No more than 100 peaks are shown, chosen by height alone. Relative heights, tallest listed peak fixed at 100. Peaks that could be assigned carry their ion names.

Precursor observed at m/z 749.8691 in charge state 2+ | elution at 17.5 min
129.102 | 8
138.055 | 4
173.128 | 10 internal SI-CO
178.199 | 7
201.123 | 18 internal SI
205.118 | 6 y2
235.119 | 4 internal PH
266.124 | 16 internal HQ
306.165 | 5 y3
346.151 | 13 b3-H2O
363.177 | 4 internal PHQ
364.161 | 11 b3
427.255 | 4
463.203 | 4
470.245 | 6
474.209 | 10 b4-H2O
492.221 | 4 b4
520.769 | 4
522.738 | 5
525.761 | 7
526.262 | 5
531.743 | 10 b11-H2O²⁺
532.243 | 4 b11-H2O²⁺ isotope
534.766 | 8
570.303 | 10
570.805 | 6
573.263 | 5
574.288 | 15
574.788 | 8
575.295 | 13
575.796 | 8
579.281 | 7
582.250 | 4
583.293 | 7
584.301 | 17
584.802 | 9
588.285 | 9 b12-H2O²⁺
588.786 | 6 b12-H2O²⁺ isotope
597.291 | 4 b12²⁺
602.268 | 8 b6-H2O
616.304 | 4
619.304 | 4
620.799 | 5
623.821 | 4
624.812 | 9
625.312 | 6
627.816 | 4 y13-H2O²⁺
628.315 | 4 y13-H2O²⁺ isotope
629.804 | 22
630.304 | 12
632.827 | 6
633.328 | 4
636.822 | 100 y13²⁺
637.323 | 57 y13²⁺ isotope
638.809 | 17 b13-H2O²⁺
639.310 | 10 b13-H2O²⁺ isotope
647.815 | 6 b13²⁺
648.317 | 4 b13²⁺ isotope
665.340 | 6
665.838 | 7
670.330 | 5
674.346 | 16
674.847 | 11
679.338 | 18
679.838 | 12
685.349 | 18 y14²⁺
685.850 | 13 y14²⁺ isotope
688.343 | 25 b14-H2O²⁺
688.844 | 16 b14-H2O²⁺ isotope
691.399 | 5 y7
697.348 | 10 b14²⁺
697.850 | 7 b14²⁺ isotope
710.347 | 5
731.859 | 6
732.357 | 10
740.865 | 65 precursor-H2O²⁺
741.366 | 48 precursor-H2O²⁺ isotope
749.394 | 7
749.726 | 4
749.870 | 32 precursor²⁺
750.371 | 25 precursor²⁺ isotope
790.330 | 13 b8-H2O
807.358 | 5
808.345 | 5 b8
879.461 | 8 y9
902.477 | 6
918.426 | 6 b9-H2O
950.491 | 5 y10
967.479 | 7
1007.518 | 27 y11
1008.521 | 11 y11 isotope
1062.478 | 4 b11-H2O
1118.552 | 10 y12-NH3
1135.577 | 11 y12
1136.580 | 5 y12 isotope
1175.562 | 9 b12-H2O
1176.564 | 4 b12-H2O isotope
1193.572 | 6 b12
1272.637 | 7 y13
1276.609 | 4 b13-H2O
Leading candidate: EPHQGAGMKGSITVS
Probability: 0.99
Modified residues: none
Mass error: -0.6 ppm
Intensity explained: 67%
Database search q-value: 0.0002
Organism: Physcomitrium patens

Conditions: The sample was sourced from Physcomitrium patens. Sample details: material: gametophore; extract: endogenous peptides. No enzymatic digestion preceded the measurement of these peptides. Acquisition details: instrument Q Exactive HF, fragmentation HCD.